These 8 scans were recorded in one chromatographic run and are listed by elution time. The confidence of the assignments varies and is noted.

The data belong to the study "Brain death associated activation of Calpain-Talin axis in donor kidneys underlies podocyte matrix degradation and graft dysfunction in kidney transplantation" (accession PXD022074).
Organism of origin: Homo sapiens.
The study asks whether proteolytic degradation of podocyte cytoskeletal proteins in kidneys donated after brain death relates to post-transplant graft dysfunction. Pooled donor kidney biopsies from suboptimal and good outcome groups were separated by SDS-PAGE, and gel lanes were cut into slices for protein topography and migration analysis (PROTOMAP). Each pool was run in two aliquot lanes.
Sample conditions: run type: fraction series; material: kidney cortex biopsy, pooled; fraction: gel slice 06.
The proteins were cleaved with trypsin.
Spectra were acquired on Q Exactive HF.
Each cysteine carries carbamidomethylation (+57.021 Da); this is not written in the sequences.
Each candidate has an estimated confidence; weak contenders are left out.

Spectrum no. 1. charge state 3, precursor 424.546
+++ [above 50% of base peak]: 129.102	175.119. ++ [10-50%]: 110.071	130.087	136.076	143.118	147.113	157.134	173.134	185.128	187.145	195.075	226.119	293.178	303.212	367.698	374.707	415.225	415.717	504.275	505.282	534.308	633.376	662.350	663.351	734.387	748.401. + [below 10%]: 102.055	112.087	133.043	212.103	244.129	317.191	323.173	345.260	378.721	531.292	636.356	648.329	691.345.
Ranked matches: {"KDDVTSSTGPHK": 0.60, "other": 0.40}
Observed mass: 1270.616 Da
Fragment assignments: [(110.071, "immonium H"), (129.102, "y1-H2O"), (130.087, "y1-NH3"), (147.113, "y1"), (226.119, "b2-H2O"), (244.129, "b2")]

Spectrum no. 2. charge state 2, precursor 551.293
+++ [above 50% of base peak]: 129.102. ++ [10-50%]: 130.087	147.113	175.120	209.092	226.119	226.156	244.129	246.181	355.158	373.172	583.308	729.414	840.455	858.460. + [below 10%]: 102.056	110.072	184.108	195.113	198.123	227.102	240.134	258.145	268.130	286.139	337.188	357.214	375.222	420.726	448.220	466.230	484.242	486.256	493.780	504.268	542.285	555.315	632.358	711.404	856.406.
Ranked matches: {"DKEPKEEVK": 0.99}
Modified residues: none
Explained intensity: 82%
Bonds covered: 8 of 8
Observed mass: 1100.571 Da
Fragment assignments: [(102.056, "immonium E"), (129.102, "y1-H2O"), (130.087, "y1-NH3"), (147.113, "y1"), (226.119, "b2-H2O"), (226.156, "int(PK)"), (227.102, "b2-NH3"), (240.134, "int(KE-H2O)"), (244.129, "b2"), (246.181, "y2"), (258.145, "int(KE)"), (355.158, "b3-H2O"), (357.214, "y3-H2O"), (373.172, "b3"), (375.222, "y3"), (420.726, "y7-H2O^2+"), (484.242, "int(EPKE)"), (486.256, "y4-H2O"), (493.780, "y8^2+"), (504.268, "y4"), (542.285, "prec-H2O^2+"), (583.308, "int(PKEEV)"), (632.358, "y5"), (711.404, "y6-H2O"), (729.414, "y6"), (856.406, "b7"), (858.460, "y7")]

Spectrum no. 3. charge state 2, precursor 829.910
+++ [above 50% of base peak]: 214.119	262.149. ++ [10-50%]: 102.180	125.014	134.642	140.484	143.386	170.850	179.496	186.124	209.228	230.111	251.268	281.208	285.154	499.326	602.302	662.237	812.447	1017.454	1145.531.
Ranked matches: {"NVATQKETNAAGPDSR": 0.90}
Modified residues: none
Explained intensity: 38%
Bonds covered: 4 of 15
Observed mass: 1657.805 Da
Fragment assignments: [(186.124, "a2"), (214.119, "b2"), (262.149, "y2"), (285.154, "b3"), (1017.454, "y10")]

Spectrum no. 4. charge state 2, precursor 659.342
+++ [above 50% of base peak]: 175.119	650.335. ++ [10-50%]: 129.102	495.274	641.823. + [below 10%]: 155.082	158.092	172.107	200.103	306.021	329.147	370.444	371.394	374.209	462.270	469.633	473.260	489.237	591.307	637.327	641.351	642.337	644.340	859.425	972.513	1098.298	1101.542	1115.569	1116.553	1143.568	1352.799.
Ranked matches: {"QAEIERETSVR": 0.99}
Modified residues: none
Explained intensity: 69%
Bonds covered: 6 of 10
Observed mass: 1316.669 Da
Fragment assignments: [(158.092, "y1-NH3"), (172.107, "a2"), (175.119, "y1"), (200.103, "b2"), (329.147, "b3"), (374.209, "y6^2+"), (462.270, "y4"), (495.274, "y8^2+"), (591.307, "y5"), (650.335, "prec-H2O^2+"), (859.425, "y7-NH3"), (972.513, "y8-NH3"), (1115.569, "a10"), (1143.568, "b10")]

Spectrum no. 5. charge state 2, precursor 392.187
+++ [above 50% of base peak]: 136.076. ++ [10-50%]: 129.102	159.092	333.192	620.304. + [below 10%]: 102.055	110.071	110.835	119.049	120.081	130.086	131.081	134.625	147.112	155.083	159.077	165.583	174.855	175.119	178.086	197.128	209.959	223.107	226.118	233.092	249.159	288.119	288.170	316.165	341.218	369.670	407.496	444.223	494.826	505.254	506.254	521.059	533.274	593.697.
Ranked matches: {"YSAETGR": 0.90}
Modified residues: none
Explained intensity: 61%
Bonds covered: 4 of 6
Observed mass: 782.359 Da
Fragment assignments: [(102.055, "immonium E"), (131.081, "int(SA-CO)"), (136.076, "immonium Y"), (159.077, "int(SA)"), (175.119, "y1"), (223.107, "a2"), (233.092, "b2-H2O"), (288.119, "int(SAE)"), (316.165, "y3-NH3"), (333.192, "y3"), (444.223, "y4-H2O"), (533.274, "y5"), (620.304, "y6")]

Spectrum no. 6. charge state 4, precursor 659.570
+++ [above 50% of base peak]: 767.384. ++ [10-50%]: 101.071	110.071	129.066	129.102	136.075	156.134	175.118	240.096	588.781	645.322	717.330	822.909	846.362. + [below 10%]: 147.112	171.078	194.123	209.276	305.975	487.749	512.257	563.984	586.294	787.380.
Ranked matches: {"IPM[Oxidation]DIMEQQPFLSDSKPSDRER": 0.70, "IPMDIM[Oxidation]EQQPFLSDSKPSDRER": 0.20}
Same sequence; the site is what is uncertain.
Observed mass: 2634.251 Da
Fragment assignments, taking the likeliest candidate: [(101.071, "immonium Q"), (175.118, "y1"), (487.749, "y8^2+"), (586.294, "b5"), (588.781, "y10^2+"), (645.322, "y11^2+"), (717.330, "b6"), (767.384, "y13^2+"), (822.909, "y14-NH3^2+"), (846.362, "b7")]

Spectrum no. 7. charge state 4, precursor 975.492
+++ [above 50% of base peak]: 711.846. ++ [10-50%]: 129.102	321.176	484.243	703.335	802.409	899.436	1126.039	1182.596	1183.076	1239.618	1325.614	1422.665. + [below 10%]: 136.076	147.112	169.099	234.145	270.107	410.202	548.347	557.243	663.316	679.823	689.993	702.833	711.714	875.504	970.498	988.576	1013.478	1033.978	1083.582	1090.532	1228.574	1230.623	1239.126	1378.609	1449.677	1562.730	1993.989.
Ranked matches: {"GPDQYKIPAICDMPTELHIALLPPSQNSNTLYSSK": 0.99}
Modified residues: only the fixed ones
Explained intensity: 83%
Bonds covered: 18 of 34
Observed mass: 3897.939 Da
Fragment assignments: [(129.102, "y1-H2O"), (136.076, "immonium Y"), (147.112, "y1"), (234.145, "y2"), (270.107, "b3"), (321.176, "y3"), (410.202, "int(PPSQ)"), (484.243, "y4"), (663.316, "y12^2+"), (679.823, "b12^2+"), (702.833, "y13-H2O^2+"), (703.335, "y13-NH3^2+"), (711.846, "y13^2+"), (802.409, "b7"), (899.436, "y8"), (970.498, "b9"), (1013.478, "y9"), (1033.978, "b18^2+"), (1083.582, "b10"), (1090.532, "b19^2+"), (1126.039, "b20^2+"), (1182.596, "b21^2+"), (1228.574, "y11"), (1230.623, "b22-NH3^2+"), (1239.126, "b22^2+"), (1239.618, "b22^2+ isotope"), (1325.614, "y12"), (1422.665, "y13")]

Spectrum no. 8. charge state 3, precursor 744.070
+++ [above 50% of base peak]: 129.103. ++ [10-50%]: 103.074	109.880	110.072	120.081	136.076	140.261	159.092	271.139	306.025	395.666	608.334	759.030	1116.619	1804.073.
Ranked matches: {"GVNLQEFLNVTSVHLFKER": 0.60, "other": 0.40}
Observed mass: 2229.188 Da
Fragment assignments: [(110.072, "immonium H"), (120.081, "immonium F"), (129.103, "a2"), (271.139, "b3"), (1116.619, "y9")]